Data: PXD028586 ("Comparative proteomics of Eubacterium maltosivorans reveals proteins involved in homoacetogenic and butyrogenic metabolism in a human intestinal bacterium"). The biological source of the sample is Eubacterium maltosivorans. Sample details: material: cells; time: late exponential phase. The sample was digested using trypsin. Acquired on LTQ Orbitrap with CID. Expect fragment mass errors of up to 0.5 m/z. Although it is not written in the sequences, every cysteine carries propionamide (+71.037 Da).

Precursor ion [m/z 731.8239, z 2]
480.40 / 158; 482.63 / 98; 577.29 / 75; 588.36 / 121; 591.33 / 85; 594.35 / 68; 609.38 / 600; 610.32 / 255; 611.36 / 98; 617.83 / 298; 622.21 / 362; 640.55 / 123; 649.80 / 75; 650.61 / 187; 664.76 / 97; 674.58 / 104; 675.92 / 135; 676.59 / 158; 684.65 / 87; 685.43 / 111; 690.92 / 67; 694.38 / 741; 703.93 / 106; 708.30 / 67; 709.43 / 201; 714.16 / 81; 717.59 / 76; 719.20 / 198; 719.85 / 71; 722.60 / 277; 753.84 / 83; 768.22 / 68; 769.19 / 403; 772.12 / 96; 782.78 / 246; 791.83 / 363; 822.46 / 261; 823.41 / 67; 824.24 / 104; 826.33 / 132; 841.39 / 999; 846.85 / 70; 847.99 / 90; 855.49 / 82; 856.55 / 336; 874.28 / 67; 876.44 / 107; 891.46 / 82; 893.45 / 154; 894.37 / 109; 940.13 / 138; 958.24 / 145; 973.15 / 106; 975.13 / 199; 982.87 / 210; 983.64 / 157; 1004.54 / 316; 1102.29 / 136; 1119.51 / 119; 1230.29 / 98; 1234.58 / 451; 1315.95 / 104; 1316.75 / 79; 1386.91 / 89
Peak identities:
694.38 → y6
841.39 → y7 +F
1004.54 → y8 +Y
1119.51 → y9 +D
1234.58 → y10 +D
617.83 → y10 2+
674.58 → y11 2+ +I
622.21 → b5
769.19 → b6 +F
826.33 → b7 +G
1102.29 → b9 +M(ox)E
594.35 → a5
Possible peptides:
  DIDDYFGM(ox)ETLK 0.99
Precursor error: -0.1 ppm
Share of listed intensity explained: 36%
Cleavages seen: 8 of 11
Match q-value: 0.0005
Source protein: Small ribosomal subunit protein uS9 (rpsI, A0A4P9CA95)
Protein positions: 34-45
Organism: Eubacterium maltosivorans